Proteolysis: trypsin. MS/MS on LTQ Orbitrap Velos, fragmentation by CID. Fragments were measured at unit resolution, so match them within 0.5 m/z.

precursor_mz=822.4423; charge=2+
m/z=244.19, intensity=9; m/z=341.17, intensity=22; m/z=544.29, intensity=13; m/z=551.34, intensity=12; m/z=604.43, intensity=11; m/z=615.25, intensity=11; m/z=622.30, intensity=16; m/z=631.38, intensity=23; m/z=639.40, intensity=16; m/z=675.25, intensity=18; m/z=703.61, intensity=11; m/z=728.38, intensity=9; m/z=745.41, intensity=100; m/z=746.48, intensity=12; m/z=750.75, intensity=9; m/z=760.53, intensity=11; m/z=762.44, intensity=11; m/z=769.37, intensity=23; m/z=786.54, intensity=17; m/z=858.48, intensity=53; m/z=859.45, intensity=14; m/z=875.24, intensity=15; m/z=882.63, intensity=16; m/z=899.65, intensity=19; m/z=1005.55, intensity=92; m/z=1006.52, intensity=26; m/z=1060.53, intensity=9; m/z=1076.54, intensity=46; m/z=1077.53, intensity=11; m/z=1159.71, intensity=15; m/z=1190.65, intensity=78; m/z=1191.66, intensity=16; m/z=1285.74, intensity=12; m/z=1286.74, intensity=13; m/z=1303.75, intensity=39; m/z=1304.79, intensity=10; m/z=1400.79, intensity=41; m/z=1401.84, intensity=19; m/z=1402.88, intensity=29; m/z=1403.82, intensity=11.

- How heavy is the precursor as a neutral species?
  1642.870 Da, from (m/z − 1.00728) × 2.

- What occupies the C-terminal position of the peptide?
  It is lysine (K).

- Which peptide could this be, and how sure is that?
  LQVINAFINSGQDPK (almost certain)

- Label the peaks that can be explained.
  y2: 244.19
b3 or y3-H2O: 341.17
y5: 544.29
b5-NH3: 551.34
b6-NH3: 622.30
y6: 631.38
b6: 639.40
y7-NH3: 728.38
y7: 745.41
y7+i: 746.48
b7: 786.54
y8: 858.48
y8+i: 859.45
b8-NH3: 882.63
b8: 899.65
y9: 1005.55
y9+i: 1006.52
y10: 1076.54
y10+i: 1077.53
y11: 1190.65
y11+i: 1191.66
b12: 1285.74
y12-NH3: 1286.74
y12: 1303.75
y12+i: 1304.79
b13: 1400.79
b13+i: 1401.84
y13: 1402.88
y13+i: 1403.82

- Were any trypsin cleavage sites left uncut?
  The peptide contains none.